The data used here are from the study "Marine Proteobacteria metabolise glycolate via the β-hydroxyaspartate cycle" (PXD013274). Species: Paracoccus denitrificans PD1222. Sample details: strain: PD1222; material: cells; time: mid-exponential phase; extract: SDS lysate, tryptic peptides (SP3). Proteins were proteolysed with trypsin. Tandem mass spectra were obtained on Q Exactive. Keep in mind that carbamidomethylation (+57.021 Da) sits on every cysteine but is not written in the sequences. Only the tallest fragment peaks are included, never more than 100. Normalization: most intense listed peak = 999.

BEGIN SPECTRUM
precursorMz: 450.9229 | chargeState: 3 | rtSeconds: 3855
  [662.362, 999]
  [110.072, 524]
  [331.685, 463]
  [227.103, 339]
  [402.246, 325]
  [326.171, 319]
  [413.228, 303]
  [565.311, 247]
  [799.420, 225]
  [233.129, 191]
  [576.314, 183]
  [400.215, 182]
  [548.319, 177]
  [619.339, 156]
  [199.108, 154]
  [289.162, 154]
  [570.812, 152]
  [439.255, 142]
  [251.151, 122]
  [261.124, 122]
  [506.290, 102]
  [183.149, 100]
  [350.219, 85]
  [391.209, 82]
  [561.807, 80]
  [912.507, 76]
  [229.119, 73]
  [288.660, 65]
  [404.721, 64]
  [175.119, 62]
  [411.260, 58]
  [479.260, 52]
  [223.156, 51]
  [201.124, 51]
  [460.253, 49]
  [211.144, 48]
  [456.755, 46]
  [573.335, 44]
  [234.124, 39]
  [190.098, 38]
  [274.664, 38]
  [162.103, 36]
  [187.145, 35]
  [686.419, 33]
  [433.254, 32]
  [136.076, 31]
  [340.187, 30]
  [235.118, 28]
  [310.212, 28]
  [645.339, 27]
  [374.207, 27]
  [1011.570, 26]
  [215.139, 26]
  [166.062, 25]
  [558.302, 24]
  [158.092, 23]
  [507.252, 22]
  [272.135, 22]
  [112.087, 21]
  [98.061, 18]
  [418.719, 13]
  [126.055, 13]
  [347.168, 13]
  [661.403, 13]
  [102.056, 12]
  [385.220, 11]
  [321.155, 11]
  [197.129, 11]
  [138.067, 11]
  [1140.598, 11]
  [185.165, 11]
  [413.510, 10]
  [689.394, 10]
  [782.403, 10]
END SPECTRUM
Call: LPEVLHPYLGGR 99%
Chemical formula: C63H99N17O16
Calculated mass: 1349.7456 Da
Explained intensity: 87%
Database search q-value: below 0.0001
Protein match: Serine--tRNA ligase (serS, A1B4S2)
Precursor neutral mass: 1349.747 Da
Residues whose order the peaks leave open: none
Fragment ions: [(175.119, "y1"), (289.162, "y3"), (402.246, "y4"), (565.311, "y5"), (662.362, "y6"), (331.685, "y6(2+)"), (799.420, "y7"), (400.215, "y7(2+)"), (912.507, "y8"), (456.755, "y8(2+)"), (1011.570, "y9"), (506.290, "y9(2+)"), (570.812, "y10(2+)"), (619.339, "y11(2+)"), (413.228, "y11(3+)"), (211.144, "b2"), (340.187, "b3"), (439.255, "b4"), (689.394, "b6"), (158.092, "y1-17"), (272.135, "y3-17"), (385.220, "y4-17"), (645.339, "y6-17"), (782.403, "y7-17"), (561.807, "y10-18(2+)"), (183.149, "a2"), (411.260, "a4"), (661.403, "a6"), (199.108, "PE-28 internal"), (201.124, "EV-28 internal"), (223.156, "LH-28 internal"), (227.103, "PE internal"), (229.119, "EV internal"), (233.129, "PY-28 internal"), (235.118, "HP internal"), (251.151, "LH internal"), (261.124, "PY internal"), (326.171, "PEV internal"), (350.219, "VLH internal"), (374.207, "PYL internal"), (479.260, "EVLH internal"), (576.314, "PEVLH internal"), (102.056, "imm E"), (110.072, "imm H"), (112.087, "imm R-17"), (136.076, "imm Y")]